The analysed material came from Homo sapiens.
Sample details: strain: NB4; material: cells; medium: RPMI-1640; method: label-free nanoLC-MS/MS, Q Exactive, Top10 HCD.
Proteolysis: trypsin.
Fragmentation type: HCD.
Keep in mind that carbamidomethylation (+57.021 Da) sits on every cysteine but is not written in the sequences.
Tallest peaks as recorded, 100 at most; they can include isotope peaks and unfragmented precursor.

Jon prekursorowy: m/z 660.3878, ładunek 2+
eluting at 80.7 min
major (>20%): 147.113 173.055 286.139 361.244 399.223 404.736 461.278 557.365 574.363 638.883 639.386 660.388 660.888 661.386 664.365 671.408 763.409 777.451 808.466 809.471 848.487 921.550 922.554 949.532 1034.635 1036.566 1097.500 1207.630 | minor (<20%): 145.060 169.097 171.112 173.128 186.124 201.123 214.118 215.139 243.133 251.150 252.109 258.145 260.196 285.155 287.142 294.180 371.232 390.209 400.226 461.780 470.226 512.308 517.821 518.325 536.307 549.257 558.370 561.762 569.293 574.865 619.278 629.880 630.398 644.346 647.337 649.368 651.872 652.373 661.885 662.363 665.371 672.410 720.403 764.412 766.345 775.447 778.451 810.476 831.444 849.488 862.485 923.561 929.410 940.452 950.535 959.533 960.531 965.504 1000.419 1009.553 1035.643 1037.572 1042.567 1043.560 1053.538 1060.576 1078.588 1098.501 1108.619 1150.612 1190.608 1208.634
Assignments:
y(1): 147.11
y(2): 260.20
y(3): 361.24
y(5): 557.37
y(6): 671.41
y(7): 808.47
y(7)^2+: 404.74
y(8): 921.55
y(8)^2+: 461.28
y(9): 1034.64
y(9)^2+: 517.82
y(10)^2+: 574.36
b(1): 173.06
b(2): 286.14
b(3): 399.22
b(4): 512.31
b(5): 649.37
b(6): 763.41
b(8): 959.53
b(9): 1060.58
b(9)-H2O: 1042.57
a(1): 145.06
a(2): 258.15
a(3): 371.23
precursor-NH3^2+: 651.87
precursor^2+: 660.39
int. VT-CO: 173.13
int. VT: 201.12
int. TL: 215.14
int. LH: 251.15
int. HN: 252.11
b(2) iso1: 287.14
b(3) iso1: 400.23
y(8)^2+ iso1: 461.78
y(9)^2+ iso1: 518.33
y(5) iso1: 558.37
y(10)^2+ iso1: 574.87
precursor-NH3^2+ iso1: 652.37
precursor^2+ iso1: 660.89
precursor^2+ iso2: 661.39
precursor^2+ iso3: 661.89
y(6) iso1: 672.41
b(6) iso1: 764.41
y(7) iso1: 809.47
y(7) iso2: 810.48
y(8) iso1: 922.55
y(8) iso2: 923.56
b(8) iso1: 960.53
y(9) iso1: 1035.64
Call: [Carbamyl]-ELILHNPVTLK
Assignment confidence: confident, 99%
Alternatives: none in contention
Formula: C60H102N16O17 | Protein's organism: Homo sapiens | Neutral mass: 1318.761 Da | Residues whose order the peaks leave open: P7-V8